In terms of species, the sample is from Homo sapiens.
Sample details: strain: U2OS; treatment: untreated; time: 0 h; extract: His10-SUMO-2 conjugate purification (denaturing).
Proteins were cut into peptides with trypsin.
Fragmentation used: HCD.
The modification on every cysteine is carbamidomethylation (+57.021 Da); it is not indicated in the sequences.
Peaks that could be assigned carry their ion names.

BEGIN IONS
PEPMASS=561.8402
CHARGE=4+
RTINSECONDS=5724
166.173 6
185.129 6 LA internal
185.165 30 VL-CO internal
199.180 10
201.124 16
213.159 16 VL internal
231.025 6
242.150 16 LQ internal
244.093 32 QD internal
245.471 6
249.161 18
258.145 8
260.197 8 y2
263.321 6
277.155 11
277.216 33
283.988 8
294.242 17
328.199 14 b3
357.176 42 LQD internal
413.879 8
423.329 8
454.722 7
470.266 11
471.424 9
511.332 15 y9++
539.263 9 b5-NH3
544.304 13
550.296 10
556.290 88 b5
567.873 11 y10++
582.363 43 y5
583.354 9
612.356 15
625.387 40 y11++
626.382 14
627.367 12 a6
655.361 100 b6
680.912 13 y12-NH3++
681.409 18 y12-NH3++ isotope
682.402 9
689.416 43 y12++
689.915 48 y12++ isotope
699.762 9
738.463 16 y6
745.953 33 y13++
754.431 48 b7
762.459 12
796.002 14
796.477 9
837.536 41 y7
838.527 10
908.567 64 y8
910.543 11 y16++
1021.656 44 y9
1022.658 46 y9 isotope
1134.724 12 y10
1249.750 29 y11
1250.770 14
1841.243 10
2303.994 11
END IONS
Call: (carb)-GKVPMVVLQDILAVRPPQIK 99%
Theoretical neutral mass: 2243.3188 Da
Mass error: +5.7 ppm
Backbone bonds with an ion: 14 of 19
Protein match: Chromatin assembly factor 1 subunit A (CHAF1A, Q13111)
Protein positions: 235-254
Protein's organism: Homo sapiens